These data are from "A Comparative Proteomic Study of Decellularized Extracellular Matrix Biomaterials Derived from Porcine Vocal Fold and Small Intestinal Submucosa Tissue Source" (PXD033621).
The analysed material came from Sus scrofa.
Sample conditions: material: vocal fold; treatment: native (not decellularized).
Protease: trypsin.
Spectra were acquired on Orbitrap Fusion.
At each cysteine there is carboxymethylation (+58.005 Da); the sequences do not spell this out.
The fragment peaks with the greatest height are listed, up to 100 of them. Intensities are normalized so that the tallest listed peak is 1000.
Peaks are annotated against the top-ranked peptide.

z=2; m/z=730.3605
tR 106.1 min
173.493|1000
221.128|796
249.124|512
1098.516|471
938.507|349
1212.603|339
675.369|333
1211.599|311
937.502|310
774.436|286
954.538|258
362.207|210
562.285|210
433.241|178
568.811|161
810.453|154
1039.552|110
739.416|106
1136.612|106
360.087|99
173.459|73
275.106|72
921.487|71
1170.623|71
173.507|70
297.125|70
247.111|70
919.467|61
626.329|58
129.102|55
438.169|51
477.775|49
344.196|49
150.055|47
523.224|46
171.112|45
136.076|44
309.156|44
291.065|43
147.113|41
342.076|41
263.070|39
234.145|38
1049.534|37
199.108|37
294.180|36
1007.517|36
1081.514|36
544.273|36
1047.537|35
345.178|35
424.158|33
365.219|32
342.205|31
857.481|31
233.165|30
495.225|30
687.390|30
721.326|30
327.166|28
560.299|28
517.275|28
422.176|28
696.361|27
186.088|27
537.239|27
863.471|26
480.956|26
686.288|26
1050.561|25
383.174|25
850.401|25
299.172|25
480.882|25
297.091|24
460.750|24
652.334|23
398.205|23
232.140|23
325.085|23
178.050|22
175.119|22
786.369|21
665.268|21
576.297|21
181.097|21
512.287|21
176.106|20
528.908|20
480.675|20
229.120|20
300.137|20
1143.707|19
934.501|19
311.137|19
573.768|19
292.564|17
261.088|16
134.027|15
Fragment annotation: 129.102 y1-H2O; 136.076 immonium Y; 147.113 y1; 221.128 a2; 234.145 y2; 247.111 LC-CO internal; 249.124 b2; 275.106 LC internal; 297.091 CY-CO internal; 325.085 CY internal; 342.205 VIE internal; 344.196 b3-H2O; 345.178 y3-NH3; 362.207 b3; 422.176 FLC internal; 433.241 y4; 438.169 LCY internal; 495.225 a4; 523.224 b4; 537.239 LCYV internal; 544.273 y5-H2O; 562.285 y5; 675.369 y6; 686.288 b5; 774.436 y7; 937.502 y8; 938.507 y8 M+1; 1098.516 b9; 1211.599 y10; 1212.603 y10 M+1
Peptide: TFLCYVIEAQSK
Probability correct: 99%
Close rivals: -
Modified residues: only the fixed ones; Formula: C66H102N14O21S; Calculated monoisotopic mass: 1458.7065 Da; Mass error: -0.0 ppm; Share of listed intensity explained: 56%; Cleavages seen: 10 of 11; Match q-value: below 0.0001; Neutral mass: 1458.706 Da; Residues whose order the peaks leave open: T1-F2